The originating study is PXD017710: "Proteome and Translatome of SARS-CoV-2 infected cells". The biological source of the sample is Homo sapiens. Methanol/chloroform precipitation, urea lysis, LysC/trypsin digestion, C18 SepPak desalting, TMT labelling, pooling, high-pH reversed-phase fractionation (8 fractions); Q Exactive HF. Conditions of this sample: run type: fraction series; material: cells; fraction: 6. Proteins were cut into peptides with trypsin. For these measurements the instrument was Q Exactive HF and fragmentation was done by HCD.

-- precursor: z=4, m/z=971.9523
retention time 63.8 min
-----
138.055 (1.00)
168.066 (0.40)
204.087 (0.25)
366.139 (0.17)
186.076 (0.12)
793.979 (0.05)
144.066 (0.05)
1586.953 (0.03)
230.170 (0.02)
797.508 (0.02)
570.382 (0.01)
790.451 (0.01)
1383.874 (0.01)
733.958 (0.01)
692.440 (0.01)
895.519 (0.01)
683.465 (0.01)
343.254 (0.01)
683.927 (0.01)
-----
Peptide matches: {"(tmt)-LLNINPNK(tmt) plus an N-glycan near 2499 Da; its composition is open, taking the precursor as the M+2 isotope peak": 0.90}
Neutral mass: 3883.780 Da
Matched peaks:
oxonium HexNAc fragment 138.055
oxonium HexNAc fragment 144.066
oxonium HexNAc-2H2O 168.066
oxonium HexNAc-H2O 186.076
oxonium HexNAc 204.087
whole tag 230.170
b1 343.254
oxonium HexHexNAc 366.139
b3 570.382
b4 683.465
Y0^2+ 692.440
Y1^2+ 793.979
b5 797.508
Y2^2+ 895.519
Y0 1383.874
Y1 1586.953